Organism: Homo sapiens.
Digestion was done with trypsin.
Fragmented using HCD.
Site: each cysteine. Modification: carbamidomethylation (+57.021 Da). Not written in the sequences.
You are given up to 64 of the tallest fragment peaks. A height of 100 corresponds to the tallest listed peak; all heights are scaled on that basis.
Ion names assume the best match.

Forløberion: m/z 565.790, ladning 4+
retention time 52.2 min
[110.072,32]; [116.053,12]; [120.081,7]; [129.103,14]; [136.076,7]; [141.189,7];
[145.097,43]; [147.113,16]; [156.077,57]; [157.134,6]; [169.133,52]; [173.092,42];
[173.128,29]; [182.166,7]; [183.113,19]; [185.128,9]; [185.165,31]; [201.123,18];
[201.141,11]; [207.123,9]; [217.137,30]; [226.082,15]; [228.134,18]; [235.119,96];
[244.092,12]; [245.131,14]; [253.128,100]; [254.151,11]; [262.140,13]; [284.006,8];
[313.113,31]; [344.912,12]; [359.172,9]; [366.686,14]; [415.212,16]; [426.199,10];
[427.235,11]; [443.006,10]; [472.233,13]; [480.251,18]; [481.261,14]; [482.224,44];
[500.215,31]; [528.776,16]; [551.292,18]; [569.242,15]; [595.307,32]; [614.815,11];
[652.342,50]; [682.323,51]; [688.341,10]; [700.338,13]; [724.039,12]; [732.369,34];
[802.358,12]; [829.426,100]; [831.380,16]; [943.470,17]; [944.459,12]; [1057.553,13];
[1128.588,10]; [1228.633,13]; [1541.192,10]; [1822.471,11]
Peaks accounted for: 147.113 = y1 +K; 262.140 = y2 +D; 482.224 = y4 +GY; 595.307 = y5 +I; 732.369 = y6 +H; 366.686 = y6^2; 829.426 = y7 +P; 415.212 = y7^2; 943.470 = y8 +N; 472.233 = y8^2; 528.776 = y9^2 +L; 1228.633 = y11 +TA; 614.815 = y11^2; 245.131 = b2 +LM; 129.103 = y1-H2O; 802.358 = b7-H2O; 217.137 = a2; 110.072 = immonium H; 136.076 = immonium Y
Proposed peptide: LMN(deam)ESLMLVTALNPHIGYDK 0.60; else LMNESLMLVTALNPHIGYDK with an M+1 precursor 0.40
Precursor neutral mass: 2259.131 Da